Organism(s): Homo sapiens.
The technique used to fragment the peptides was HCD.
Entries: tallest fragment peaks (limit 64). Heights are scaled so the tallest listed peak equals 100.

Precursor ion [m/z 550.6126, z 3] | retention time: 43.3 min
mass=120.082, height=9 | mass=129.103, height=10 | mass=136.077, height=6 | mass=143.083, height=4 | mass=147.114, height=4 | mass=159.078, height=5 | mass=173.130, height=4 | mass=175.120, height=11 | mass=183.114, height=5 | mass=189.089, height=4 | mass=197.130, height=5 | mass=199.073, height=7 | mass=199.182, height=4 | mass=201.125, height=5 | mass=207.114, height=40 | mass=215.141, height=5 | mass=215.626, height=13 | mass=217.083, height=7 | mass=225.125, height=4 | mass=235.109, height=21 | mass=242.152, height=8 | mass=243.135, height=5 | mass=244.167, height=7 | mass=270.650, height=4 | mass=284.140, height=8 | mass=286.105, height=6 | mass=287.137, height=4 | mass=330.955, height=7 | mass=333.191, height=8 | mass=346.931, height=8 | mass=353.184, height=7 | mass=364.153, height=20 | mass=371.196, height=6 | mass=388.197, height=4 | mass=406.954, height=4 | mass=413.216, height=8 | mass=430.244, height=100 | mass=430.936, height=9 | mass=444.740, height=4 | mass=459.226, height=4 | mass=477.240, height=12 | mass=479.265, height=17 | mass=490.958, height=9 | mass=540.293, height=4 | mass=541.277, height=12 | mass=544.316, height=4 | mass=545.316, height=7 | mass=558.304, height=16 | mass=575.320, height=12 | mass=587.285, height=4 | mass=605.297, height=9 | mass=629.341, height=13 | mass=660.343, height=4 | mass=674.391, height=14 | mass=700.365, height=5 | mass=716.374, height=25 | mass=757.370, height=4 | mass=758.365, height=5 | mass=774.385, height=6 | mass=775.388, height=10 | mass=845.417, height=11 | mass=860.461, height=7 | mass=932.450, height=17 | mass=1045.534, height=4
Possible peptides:
1) SFELQISESAQPGTR (confidence 0.99)
Formula: C70H112N20O26 | Calculated mass: 1648.8057 Da | Mass error: +6.2 ppm | Bond coverage: 12 of 14 | Observed mass: 1648.816 Da | Order taken from the database: S1-F2, G13-T14
Peak identities:
y1+	175.120
y3+	333.191
y4+	430.244
y4++	215.626
y5+	558.304
y6+	629.341
y7+	716.374
y8+	845.417
y9+	932.450
y10+	1045.534
b2+	235.109
b3+	364.153
b4+	477.240
b5+	605.297
y4-NH3+	413.216
y5-H2O+	540.293
y5-NH3+	541.277
y5-H2O++	270.650
b4-H2O+	459.226
b5-H2O+	587.285
b6-H2O+	700.365
a2+	207.114
SA internal	159.078
IS-CO internal	173.130
IS-H2O internal	183.114
SE-CO internal	189.089
SE-H2O internal	199.073
IS internal	201.125
EL-CO internal	215.141
SE internal	217.083
EL-H2O internal	225.125
LQ internal	242.152
EL internal	243.135
SAQ internal	287.137
ELQ-H2O internal	353.184
ELQ internal	371.196
Imm-F	120.082